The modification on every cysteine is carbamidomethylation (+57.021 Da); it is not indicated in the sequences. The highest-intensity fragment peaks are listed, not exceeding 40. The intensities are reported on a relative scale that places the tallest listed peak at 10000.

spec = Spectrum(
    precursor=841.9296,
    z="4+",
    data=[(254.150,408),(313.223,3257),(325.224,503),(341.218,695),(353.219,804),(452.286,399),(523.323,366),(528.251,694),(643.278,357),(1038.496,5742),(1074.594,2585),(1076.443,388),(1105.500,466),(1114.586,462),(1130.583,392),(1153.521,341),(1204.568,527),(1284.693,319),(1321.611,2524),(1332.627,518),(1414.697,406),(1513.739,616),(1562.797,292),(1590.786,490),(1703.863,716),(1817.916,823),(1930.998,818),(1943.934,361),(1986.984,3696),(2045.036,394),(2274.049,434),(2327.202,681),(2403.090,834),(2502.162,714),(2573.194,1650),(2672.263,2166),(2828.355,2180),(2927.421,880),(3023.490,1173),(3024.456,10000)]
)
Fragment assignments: -
Potential peptides: none found
Precursor neutral mass: 3363.689 Da

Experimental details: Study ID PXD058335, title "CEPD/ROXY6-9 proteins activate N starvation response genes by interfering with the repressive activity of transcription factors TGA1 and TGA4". The specimen is from Arabidopsis thaliana. Roots labeled with 150 µM biotin for 1 h; streptavidin bead enrichment of biotinylated proteins, SDS-PAGE in-gel trypsin digest, C18 StageTip cleanup; nanoLC-MS/MS on Q Exactive HF, DDA top10 HCD. Sample details: strain: Col-0; material: root; treatment: biotin 150 µM, 1 h; extract: streptavidin pull-down of biotinylated proteins. The proteins underwent trypsin digestion. The experiment used Q Exactive HF as its mass spectrometer. Fragment m/z values are singly charged equivalents where a charge could be assigned, and as recorded otherwise.